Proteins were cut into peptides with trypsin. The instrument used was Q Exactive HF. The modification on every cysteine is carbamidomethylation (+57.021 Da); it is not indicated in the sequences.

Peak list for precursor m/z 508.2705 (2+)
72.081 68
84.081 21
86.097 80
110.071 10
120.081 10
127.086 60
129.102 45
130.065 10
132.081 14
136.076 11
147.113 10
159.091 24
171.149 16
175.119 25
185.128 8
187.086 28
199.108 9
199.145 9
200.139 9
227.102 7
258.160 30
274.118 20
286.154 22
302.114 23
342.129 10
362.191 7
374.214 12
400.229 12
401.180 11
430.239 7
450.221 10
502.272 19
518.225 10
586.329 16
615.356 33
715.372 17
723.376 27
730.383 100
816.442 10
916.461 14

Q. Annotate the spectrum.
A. 175.119 y1 +R | 374.214 y3 +AQ | 502.272 y4 +Q | 615.356 y5 +L | 730.383 y6 +D | 916.461 y7 +W | 286.154 b2 +VW | 401.180 b3 +D | 450.221 y7-NH3++ | 258.160 a2 | 274.118 internal WD-CO | 302.114 internal WD | 72.081 imm. V | 86.097 imm. L/I | 159.091 imm. W

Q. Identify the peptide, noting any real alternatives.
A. VWDLQAQR [almost certain, 99%]

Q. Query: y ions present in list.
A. y1, y3, y4, y5, y6 and y7.